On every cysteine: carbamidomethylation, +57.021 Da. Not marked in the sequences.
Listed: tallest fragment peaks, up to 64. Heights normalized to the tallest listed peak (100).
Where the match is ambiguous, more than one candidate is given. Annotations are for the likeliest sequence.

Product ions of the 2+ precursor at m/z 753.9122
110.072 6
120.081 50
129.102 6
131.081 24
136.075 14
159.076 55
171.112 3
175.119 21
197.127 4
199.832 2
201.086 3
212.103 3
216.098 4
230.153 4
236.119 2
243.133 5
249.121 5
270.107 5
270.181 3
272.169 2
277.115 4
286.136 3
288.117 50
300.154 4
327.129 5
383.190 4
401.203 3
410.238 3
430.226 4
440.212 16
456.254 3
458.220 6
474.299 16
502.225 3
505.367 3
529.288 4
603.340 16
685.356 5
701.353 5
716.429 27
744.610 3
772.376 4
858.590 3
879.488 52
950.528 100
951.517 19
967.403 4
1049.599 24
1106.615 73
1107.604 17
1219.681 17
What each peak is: y1 +R (175.119), y4 +SLV (474.299), y5 +E (603.340), y6 +I (716.429), y7 +Y (879.488), y8 +A (950.528), y9 +V (1049.599), y10 +G (1106.615), y11 +L (1219.681), b2 +SA (159.076), b3 +E (288.117), b4 +L (401.203), b5 +G (458.220), b3-H2O (270.107), b4-H2O (383.190), b5-H2O (440.212), a2 (131.081), a5 (430.226), internal LG (171.112), internal AE (201.086), internal EL (243.133), internal LGV (270.181), internal ELG (300.154), immonium Y (136.075)
Putative peptide: SAELGVAYIESLVR
Confidence: 99%
Chemical formula: C67H111N17O22; Monoisotopic mass: 1505.8090 Da; Intensity explained: 75%; Backbone bonds with an ion: 10 of 13; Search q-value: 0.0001; Source protein: Serpin (Serine proteinase inhibitor) superfamily protein (TGGT1_246130, S7V152); Species: Toxoplasma gondii; Observed mass: 1505.810 Da

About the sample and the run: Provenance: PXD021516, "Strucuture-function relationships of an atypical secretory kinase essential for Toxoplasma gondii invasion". The origin of the sample is Toxoplasma gondii GT1. Proteins were proteolysed with trypsin. Measured on Q Exactive Plus.